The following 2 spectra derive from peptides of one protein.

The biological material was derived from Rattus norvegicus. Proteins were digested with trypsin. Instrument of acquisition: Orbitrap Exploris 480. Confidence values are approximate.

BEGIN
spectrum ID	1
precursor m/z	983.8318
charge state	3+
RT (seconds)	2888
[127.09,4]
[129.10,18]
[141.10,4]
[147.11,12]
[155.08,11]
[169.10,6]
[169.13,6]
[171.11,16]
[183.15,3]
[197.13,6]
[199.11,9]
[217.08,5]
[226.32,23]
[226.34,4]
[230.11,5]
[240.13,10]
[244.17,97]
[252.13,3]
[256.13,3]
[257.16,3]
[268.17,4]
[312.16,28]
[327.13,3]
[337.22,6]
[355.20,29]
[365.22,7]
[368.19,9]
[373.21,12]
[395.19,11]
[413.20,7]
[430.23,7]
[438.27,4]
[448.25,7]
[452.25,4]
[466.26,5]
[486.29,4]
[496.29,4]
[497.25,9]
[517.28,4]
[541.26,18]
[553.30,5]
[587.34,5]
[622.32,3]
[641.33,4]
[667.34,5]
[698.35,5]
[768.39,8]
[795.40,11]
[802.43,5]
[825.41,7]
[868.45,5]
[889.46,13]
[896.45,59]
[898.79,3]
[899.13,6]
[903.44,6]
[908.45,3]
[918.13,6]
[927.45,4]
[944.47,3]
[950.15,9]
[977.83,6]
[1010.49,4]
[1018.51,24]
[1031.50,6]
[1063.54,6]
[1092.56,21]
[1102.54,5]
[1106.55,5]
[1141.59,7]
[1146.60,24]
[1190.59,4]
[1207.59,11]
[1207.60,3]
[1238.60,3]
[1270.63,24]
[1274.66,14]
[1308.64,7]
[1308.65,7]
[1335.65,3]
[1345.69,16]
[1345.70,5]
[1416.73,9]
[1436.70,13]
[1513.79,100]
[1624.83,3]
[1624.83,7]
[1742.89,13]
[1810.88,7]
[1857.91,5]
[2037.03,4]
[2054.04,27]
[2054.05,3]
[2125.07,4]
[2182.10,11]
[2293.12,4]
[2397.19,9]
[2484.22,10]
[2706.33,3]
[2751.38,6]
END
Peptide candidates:
* TPGPLSSQGAPVDTQPAAQKESSQTIEPK | almost certain
Annotated peaks:
int. PG-CO: 127.09
y1-H2O+: 129.10
int. AP-CO: 141.10
y1+: 147.11
int. PG: 155.08
int. AP: 169.10
int. PV-CO: 169.13
a2+: 171.11
int. PV: 197.13
b2+: 199.11
int. DT: 217.08
int. TQ: 230.11
int. PAA: 240.13
y2+: 244.17
int. PGP: 252.13
b3+: 256.13
int. QK: 257.16
int. GPL: 268.17
int. PVD: 312.16
y3-H2O+: 355.20
int. PGPL: 365.22
int. QPAA: 368.19
y3+: 373.21
int. PVDT: 413.20
int. SQTI: 430.23
a5+: 438.27
b5-H2O+: 448.25
int. PGPLS: 452.25
b5+: 466.26
y4+: 486.29
int. PAAQK: 496.29
int. PVDTQ: 541.26
b6+: 553.30
y5+: 587.34
b7-H2O+: 622.32
b8+: 768.39
y7+: 802.43
b9+: 825.41
a10+: 868.45
y8+: 889.46
b10+: 896.45
y26+++: 898.79
y26+++ 13C: 899.13
y28+++: 950.15
parent-H2O+++: 977.83
y9+: 1018.51
b12+: 1092.56
y10+: 1146.60
b13+: 1207.59
y11+: 1274.66
b14+: 1308.65
y12+: 1345.70
y13+: 1416.73
b15+: 1436.70
y14+: 1513.79
y15-NH3+: 1624.83
y16+: 1742.89
y17+: 1857.91
y19-NH3+: 2037.03
y19+: 2054.04
y20+: 2125.07
y21+: 2182.10
y22-NH3+: 2293.12
y23+: 2397.19
y24+: 2484.22
b27+: 2706.33
y27+: 2751.38

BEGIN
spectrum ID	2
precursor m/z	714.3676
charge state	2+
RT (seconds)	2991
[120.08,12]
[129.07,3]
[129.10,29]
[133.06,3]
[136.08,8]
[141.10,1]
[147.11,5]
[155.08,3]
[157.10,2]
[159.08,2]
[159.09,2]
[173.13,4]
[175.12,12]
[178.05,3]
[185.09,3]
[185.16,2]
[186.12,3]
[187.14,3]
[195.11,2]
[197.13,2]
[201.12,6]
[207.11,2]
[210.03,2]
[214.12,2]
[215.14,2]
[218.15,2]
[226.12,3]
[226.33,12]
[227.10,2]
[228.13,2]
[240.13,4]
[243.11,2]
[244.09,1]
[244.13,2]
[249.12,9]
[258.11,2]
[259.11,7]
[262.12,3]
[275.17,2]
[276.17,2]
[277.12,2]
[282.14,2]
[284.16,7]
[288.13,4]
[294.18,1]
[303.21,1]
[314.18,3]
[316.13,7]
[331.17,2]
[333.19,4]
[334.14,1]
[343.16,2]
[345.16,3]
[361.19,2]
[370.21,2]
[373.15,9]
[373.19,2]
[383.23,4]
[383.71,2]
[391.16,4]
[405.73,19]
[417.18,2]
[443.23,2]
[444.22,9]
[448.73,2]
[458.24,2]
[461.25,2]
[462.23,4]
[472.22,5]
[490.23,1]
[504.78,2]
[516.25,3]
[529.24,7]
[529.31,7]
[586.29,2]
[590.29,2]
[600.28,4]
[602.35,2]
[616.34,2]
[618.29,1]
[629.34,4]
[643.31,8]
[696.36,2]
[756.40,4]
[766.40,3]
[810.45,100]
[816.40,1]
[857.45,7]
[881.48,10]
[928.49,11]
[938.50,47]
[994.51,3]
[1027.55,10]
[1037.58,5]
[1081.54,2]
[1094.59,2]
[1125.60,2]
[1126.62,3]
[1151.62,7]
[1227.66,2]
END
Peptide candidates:
* EFGGVGAPPSPGVTR | almost certain
Annotated peaks:
Imm-F: 120.08
int. GA: 129.07
int. GV-CO: 129.10
int. PG: 155.08
int. GV: 157.10
y1+: 175.12
int. PS: 185.09
int. PP: 195.11
int. GGV: 214.12
int. GAP: 226.12
int. VGA: 228.13
a2+: 249.12
b2-H2O+: 259.11
int. FGG: 262.12
y2+: 276.17
b2+: 277.12
int. PPS: 282.14
b3-H2O+: 316.13
b3+: 334.14
int. FGGV: 361.19
b4-H2O+: 373.15
b4+: 391.16
y8++: 405.73
a5+: 462.23
b5-H2O+: 472.22
b5+: 490.23
b6-H2O+: 529.24
y5+: 529.31
a7+: 590.29
b7-H2O+: 600.28
y6+: 616.34
b7+: 618.29
y8+: 810.45
y9+: 881.48
y10+: 938.50
y11+: 1037.58
y12+: 1094.59
y13+: 1151.62
Probable co-eluting peptide: VTTVVATLGQGPER/2 at m/z 714.40, with b2+ 201.12, y4+ 458.24, y5+ 586.29, y6+ 643.31, y7+ 756.40, y8+ 857.45, y9+ 928.49, y10+ 1027.55, y11+ 1126.62, y12+ 1227.66

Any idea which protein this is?
Synaptojanin-1 (Synj1, Q62910).